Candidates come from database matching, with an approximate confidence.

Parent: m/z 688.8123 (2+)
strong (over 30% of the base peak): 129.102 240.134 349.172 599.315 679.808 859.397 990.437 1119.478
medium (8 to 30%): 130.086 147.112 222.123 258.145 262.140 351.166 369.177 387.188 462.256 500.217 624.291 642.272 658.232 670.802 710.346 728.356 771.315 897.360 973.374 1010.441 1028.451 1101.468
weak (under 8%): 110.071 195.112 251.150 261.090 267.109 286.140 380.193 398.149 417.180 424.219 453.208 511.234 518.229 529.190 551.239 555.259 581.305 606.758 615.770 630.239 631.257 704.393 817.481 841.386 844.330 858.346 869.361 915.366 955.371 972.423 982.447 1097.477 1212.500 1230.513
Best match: EKEMMEHLSDK
Estimated confidence: confident, 99%
Not ruled out: none close
Modified residues: none
Chemical formula: C56H93N15O21S2
Monoisotopic mass: 1375.6112 Da
Mass error: -0.8 ppm
Intensity explained: 85%
Cleavages seen: 10 of 10
Protein match: DEAD-box ATP-dependent RNA helicase 35 (RH35, Q9LU46)
Residues: 78-88
Species: Arabidopsis thaliana
Observed mass: 1375.610 Da
Order taken from the database: none
Matched peaks:
m/z 147.112: y1
m/z 262.140: y2
m/z 349.172: y3
m/z 462.256: y4
m/z 599.315: y5
m/z 728.356: y6
m/z 859.397: y7
m/z 990.437: y8
m/z 1119.478: y9
m/z 624.291: y10++
m/z 258.145: b2
m/z 387.188: b3
m/z 518.229: b4
m/z 915.366: b7
m/z 1028.451: b8
m/z 1230.513: b10
m/z 129.102: y1-H2O
m/z 130.086: y1-NH3
m/z 581.305: y5-H2O
m/z 710.346: y6-H2O
m/z 841.386: y7-H2O
m/z 972.423: y8-H2O
m/z 1101.468: y9-H2O
m/z 551.239: y9-H2O++
m/z 240.134: b2-H2O
m/z 369.177: b3-H2O
m/z 500.217: b4-H2O
m/z 631.257: b5-H2O
m/z 897.360: b7-H2O
m/z 1010.441: b8-H2O
m/z 1097.477: b9-H2O
m/z 1212.500: b10-H2O
m/z 606.758: b10-H2O++
m/z 679.808: parent-H2O++
m/z 251.150: internal-HL
m/z 261.090: internal-EM
m/z 267.109: internal-EH
m/z 380.193: internal-EHL
m/z 398.149: internal-MEH
m/z 453.208: internal-HLSD
m/z 511.234: internal-MEHL
m/z 529.190: internal-MMEH
m/z 110.071: H immonium

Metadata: Organism: Arabidopsis thaliana. Recorded for this sample: genotype: DCS2 overexpression (YFP tag); treatment: immunoprecipitation bait DCS2 (YFP tag). The sample was digested using trypsin. The spectra come from Orbitrap Fusion, and fragmentation was by HCD.